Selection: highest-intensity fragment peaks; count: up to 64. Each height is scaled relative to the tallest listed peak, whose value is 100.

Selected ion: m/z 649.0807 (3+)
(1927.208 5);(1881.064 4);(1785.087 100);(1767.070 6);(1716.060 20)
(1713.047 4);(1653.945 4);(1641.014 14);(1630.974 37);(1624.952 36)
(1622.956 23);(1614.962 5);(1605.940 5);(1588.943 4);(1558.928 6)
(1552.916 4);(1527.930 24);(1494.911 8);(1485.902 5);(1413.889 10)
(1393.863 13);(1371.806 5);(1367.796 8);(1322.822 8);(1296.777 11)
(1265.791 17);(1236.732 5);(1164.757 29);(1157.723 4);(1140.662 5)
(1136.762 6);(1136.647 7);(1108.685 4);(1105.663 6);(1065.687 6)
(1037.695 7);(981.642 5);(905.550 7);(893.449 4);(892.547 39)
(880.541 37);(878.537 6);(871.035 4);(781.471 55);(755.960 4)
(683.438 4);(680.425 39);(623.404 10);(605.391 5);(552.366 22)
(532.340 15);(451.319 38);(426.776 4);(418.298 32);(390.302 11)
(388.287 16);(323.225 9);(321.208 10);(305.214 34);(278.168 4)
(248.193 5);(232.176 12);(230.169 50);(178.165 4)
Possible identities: {"[+304.2071]-LNTK[+304.2071]VTGATK[+304.2071]": "99%"}
Precursor mass error: +0.7 ppm | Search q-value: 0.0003 | Protein: Dihydrolipoyl dehydrogenase, mitochondrial (Dld, O08749) | Residues: 274-283 | Observed mass: 1944.220 Da | Order not fixed by the main ion series: T3-K4
Explained peaks: {"305.21": "cleaved tag", "390.30": "a1", "418.30": "b1", "451.32": "y1", "532.34": "b2", "552.37": "y2", "605.39": "a3", "623.40": "y3", "680.43": "y4", "755.96": "y9-NH3²⁺", "781.47": "y5", "880.54": "y6", "1037.70": "a4", "1065.69": "b4", "1136.76": "a5", "1164.76": "b5", "1322.82": "b7", "1393.86": "b8", "1413.89": "y8", "1494.91": "b9", "1527.93": "y9"}

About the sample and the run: Material from Mus musculus was analysed. Recorded for this sample: strain: C57BL/6J; genotype: wild type; mixed in run: ages 6, 15, 24 and 30 months. Proteins were digested with trypsin. Acquisition instrument: Orbitrap Fusion Lumos.